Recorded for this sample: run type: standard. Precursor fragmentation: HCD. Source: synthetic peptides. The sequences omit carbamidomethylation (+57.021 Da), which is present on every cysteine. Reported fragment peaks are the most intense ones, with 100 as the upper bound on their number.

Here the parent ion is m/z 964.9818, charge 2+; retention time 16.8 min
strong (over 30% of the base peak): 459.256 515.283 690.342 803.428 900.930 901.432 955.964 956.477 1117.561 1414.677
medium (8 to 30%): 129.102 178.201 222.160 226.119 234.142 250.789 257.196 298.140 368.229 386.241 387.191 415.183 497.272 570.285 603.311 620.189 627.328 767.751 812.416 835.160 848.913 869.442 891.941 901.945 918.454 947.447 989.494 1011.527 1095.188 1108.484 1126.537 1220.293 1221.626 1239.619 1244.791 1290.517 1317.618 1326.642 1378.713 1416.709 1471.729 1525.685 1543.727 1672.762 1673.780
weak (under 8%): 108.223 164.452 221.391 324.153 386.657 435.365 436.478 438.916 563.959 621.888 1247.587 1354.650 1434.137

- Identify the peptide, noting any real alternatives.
  KKEEPAEGAADLSSGPQSK - confident

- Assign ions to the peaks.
  * 129.102 = y1-H2O
* 226.119 = internal-PQ
* 234.142 = y2
* 257.196 = b2
* 298.140 = internal-EPA
* 368.229 = b3-H2O
* 386.241 = b3
* 387.191 = internal-KEE
* 459.256 = y4
* 497.272 = b4-H2O
* 515.283 = b4
* 603.311 = y6
* 690.342 = y7
* 803.428 = y8
* 812.416 = b7
* 869.442 = b8
* 891.941 = b18++
* 900.930 = y18++
* 901.432 = y9-NH3
* 918.454 = y9
* 955.964 = p-H2O++
* 956.477 = p-NH3++
* 989.494 = y10
* 1011.527 = b10
* 1117.561 = y12
* 1126.537 = b11
* 1221.626 = b12-H2O
* 1239.619 = b12
* 1317.618 = y14
* 1326.642 = b13
* 1414.677 = y15
* 1525.685 = y16-H2O
* 1543.727 = y16
* 1672.762 = y17

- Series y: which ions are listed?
  y2, y4, y6, y7, y8, y9, y10, y12, y14, y15, y16, y17 and y18.

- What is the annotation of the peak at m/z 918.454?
  The peak at m/z 918.454 is the ion y9, which here means the last 9 residues (DLSSGPQSK), charge 1+.

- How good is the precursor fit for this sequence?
  Calculation gives m/z 964.9816, hence an error of +0.2 ppm.

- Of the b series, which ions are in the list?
  b2, b3, b4, b7, b8, b10, b11, b12, b13 and b18.